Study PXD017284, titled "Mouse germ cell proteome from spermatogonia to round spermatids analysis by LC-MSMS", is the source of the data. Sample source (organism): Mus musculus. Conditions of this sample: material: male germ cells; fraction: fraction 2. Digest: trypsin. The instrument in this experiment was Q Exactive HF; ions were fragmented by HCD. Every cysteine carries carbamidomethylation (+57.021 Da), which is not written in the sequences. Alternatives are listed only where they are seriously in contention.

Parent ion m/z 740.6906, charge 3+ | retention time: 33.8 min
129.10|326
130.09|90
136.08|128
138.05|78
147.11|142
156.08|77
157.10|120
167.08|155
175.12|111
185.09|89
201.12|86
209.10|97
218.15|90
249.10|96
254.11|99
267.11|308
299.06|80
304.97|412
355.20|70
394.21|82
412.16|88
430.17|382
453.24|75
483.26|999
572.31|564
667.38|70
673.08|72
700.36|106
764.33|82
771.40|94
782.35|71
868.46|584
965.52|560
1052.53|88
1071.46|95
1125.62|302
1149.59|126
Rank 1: EHYPVSSPSSPSPPAQPGGVSR
Match probability: 90%
Modified residues: none
Precursor mass error: -4.8 ppm
Intensity explained: 73%
Neutral mass: 2219.050 Da
Ion assignments: 483.26 [y10^2]; 868.46 [y9]; 572.31 [y6]; 965.52 [y10]; 430.17 [b3]; 129.10 [int GV-CO]; 267.11 [b2]; 167.08 [int SP-H2O]; 136.08 [Imm-Y]; 1149.59 [y12]; 157.10 [int GV]; 175.12 [y1]; 700.36 [y7]; 249.10 [b2-H2O]; 1071.46 [b10]; 771.40 [y8]; 185.09 [int SP]; 1052.53 [y11]; 412.16 [b3-H2O]; 394.21 [int PPAQ]; 782.35 [b7-H2O]